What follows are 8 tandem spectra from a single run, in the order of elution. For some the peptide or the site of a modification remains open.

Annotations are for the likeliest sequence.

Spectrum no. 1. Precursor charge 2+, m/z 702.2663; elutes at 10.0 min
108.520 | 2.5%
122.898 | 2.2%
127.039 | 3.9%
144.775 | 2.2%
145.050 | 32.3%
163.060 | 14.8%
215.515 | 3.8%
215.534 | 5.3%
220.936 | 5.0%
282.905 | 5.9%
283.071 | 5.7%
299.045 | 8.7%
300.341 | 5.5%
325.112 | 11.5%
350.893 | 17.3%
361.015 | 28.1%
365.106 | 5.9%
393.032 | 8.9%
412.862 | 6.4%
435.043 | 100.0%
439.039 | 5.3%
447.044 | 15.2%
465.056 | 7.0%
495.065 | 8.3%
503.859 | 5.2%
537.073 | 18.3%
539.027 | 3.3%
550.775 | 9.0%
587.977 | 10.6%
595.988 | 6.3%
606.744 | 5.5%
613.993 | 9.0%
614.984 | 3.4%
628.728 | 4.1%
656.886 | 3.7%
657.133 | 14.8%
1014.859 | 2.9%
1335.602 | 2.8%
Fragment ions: nothing assigned
Best match: unassigned

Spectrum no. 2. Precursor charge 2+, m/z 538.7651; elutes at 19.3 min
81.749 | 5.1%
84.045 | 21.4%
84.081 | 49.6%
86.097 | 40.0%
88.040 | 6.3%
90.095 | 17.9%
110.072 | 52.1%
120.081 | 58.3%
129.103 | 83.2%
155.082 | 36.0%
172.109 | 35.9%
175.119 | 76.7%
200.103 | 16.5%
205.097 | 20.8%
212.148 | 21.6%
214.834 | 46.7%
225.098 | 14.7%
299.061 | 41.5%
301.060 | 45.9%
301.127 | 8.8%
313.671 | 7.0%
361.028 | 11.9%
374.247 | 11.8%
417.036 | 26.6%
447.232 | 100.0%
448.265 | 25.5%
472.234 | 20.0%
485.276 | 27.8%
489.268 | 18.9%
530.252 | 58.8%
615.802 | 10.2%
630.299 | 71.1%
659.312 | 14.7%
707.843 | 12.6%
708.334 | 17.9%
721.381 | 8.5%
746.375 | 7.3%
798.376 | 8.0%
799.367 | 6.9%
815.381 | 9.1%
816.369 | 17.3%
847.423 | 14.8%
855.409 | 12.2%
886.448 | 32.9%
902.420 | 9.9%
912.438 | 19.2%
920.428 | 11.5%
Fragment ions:
y4+	447.232
y1+	175.119
b6+	630.299
prec-NH3++	530.252
immonium F	120.081
immonium Q-NH3	84.045
b2+	205.097
y9-NH3+	912.438
y8-NH3+	855.409
b9+	902.420
b8+	815.381
immonium D	88.040
Best match: FGGPRDQGSR (more likely than not)

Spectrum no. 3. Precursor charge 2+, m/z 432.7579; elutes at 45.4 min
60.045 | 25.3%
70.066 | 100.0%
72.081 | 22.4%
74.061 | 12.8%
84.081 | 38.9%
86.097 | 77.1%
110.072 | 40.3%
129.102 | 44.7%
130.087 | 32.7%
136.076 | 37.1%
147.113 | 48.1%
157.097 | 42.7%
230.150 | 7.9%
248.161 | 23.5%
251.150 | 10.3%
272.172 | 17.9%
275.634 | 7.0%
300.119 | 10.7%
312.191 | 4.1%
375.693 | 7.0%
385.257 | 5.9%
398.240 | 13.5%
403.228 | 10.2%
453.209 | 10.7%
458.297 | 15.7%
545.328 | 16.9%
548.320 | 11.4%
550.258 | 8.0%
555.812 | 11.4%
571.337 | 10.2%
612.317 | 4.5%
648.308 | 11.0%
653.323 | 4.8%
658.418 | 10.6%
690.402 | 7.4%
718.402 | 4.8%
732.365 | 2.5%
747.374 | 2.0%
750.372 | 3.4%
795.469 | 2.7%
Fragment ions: nothing assigned
Best match: unknown

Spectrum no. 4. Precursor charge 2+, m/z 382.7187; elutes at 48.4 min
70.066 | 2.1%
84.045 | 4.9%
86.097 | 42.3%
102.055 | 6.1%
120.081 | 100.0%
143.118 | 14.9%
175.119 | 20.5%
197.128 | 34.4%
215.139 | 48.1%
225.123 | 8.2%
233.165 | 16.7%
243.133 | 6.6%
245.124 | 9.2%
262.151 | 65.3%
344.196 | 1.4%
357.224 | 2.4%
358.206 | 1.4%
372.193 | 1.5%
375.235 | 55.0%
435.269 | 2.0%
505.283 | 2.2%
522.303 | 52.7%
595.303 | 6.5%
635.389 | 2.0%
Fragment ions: nothing assigned
Best match: unknown

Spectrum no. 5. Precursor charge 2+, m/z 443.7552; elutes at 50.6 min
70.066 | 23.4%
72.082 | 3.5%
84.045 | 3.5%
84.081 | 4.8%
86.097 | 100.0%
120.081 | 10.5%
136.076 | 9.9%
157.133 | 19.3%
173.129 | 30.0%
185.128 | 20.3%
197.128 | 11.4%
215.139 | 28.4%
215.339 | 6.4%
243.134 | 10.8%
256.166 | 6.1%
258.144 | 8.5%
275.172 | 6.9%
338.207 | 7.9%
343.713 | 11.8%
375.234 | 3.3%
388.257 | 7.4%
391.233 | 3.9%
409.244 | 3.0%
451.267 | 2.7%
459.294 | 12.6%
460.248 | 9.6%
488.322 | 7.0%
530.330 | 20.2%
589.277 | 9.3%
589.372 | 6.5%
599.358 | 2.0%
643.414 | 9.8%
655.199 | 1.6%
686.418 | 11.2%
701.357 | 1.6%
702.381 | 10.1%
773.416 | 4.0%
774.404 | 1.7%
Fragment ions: nothing assigned
Best match: no confident match

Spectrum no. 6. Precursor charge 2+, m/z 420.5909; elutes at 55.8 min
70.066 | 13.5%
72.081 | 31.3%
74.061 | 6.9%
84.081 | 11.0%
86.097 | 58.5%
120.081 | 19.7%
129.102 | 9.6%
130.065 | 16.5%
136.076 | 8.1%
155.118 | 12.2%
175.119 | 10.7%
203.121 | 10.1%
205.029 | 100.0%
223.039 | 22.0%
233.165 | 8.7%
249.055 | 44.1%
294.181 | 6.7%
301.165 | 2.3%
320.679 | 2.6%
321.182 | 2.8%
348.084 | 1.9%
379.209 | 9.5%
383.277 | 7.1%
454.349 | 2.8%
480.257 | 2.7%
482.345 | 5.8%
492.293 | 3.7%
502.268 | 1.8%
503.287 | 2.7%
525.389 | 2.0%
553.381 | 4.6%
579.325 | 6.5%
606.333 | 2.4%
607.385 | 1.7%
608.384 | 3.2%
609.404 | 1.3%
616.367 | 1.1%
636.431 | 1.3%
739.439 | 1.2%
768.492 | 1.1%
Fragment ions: nothing assigned
Best match: not identified
Seems to contain ions of: RILVATNLFGR [z=3] - y1+ 175.119, y3+ 379.209, b3+ 383.277, b4+ 482.345, y4+ 492.293, b5+ 553.381, y5+ 606.333

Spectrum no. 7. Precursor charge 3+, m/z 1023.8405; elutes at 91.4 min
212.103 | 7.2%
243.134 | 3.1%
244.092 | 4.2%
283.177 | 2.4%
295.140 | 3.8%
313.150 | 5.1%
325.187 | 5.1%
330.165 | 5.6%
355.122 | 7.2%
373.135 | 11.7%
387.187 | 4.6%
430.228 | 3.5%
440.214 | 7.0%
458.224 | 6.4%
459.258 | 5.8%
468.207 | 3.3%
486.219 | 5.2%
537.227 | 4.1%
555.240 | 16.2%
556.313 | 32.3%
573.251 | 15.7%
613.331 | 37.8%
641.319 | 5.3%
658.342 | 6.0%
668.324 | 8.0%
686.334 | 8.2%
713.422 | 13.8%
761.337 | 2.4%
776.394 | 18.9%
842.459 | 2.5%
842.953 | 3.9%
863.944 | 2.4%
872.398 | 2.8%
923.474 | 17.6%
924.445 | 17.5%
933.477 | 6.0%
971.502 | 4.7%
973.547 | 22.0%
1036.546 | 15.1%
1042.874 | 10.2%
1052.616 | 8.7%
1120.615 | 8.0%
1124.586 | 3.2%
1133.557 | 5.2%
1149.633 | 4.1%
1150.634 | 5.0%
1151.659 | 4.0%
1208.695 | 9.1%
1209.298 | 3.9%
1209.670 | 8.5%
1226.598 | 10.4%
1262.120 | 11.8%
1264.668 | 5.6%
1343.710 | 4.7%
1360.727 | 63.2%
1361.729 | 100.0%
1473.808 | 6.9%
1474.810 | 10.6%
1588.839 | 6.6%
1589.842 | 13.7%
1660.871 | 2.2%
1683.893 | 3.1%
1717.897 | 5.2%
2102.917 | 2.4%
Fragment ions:
y6+	713.422
y11+	1208.695
y9+	1052.616
y10+	1151.659
y15++ isotope	842.953
y15+	1683.893
y15++	842.459
Best match: DEGLTNGGTLEPAMPNTYGVEPLPQEVLK (about even)
Probable second peptide in the scan: SLEGADLPNLLFYGPPGTGK [z=2] - b3+ 330.165, b4+ 387.187, b5+ 458.224, y5+ 459.258, y6+ 556.313, b6+ 573.251, y7+ 613.331, b7+ 686.334, y8+ 776.394, y10+ 1036.546, y11+ 1149.633, y13+ 1360.727, y14+ 1473.808, y15+ 1588.839

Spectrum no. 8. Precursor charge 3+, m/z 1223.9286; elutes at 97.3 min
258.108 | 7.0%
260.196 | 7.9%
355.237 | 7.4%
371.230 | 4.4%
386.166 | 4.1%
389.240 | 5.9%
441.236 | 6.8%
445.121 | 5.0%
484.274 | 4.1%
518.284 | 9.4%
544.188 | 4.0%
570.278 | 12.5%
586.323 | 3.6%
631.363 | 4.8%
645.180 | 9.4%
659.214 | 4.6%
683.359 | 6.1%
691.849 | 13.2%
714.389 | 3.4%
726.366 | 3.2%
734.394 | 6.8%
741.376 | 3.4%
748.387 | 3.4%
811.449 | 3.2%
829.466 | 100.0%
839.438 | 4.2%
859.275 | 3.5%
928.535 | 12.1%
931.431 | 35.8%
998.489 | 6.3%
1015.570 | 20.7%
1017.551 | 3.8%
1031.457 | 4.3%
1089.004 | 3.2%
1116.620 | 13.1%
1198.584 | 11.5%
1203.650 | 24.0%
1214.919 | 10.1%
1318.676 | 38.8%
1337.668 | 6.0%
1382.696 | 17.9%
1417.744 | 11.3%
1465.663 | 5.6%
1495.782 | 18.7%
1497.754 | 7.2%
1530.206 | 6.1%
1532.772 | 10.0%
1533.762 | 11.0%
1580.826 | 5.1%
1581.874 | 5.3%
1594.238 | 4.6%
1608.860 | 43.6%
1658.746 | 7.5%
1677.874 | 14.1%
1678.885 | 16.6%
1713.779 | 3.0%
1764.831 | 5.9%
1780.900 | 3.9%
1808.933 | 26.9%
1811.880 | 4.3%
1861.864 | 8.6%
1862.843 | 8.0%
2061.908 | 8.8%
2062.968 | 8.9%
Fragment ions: nothing assigned
Best match: unknown

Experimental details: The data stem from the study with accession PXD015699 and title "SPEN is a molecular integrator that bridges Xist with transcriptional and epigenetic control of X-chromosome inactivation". The sample under study is from Mus musculus. Nuclear extracts from 50 million cells, sonication and Benzonase digestion, overnight GFP-trap magnetic agarose immunoprecipitation, five washes. Experimental condition: material: nuclear extract; extract: GFP-trap immunoprecipitate. The enzyme used for digestion was trypsin. The spectra come from Q Exactive HF-X, and fragmentation was by HCD.